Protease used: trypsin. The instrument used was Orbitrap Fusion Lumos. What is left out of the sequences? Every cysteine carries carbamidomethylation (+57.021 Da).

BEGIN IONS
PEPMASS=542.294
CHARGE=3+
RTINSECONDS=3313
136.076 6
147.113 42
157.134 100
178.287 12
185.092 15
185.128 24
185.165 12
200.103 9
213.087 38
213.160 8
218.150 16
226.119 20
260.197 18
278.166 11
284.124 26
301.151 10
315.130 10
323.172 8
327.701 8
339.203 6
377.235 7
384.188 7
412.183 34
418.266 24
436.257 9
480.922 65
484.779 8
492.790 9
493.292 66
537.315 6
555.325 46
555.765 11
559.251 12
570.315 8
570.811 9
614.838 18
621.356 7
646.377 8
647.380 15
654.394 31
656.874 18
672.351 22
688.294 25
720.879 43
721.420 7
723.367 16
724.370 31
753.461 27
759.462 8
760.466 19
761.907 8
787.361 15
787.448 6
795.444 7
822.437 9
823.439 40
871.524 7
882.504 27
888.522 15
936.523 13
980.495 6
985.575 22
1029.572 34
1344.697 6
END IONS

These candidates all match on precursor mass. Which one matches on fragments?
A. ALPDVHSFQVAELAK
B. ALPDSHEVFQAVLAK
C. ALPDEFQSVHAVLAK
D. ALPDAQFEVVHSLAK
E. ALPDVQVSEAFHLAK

Select D (ALPDAQFEVVHSLAK).

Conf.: secure, 99%
Marked peaks: a(2)+ at 157.134, y(13)+++ at 480.922, y(5)+ at 555.325, y(13)++ at 720.879, y(1)+ at 147.113, PD internal at 213.087, PDAQ internal at 412.183, y(9)+ at 1029.572, y(6)+ at 654.394, y(7)+ at 753.461, y(8)+ at 882.504, PDA internal at 284.124, PDAQFE internal at 688.294, b(2)+ at 185.128, y(4)+ at 418.266, y(12)++ at 672.351, y(11)++ at 614.838, y(2)+ at 218.150, PD-CO internal at 185.092, PDAQF internal at 559.251, y(5)++ at 278.166, DAQ internal at 315.130, AQ internal at 200.103, y(10)-NH3++ at 570.811, y(10)-H2O++ at 570.315, y(6)++ at 327.701, y(7)++ at 377.235, y(5)-H2O+ at 537.315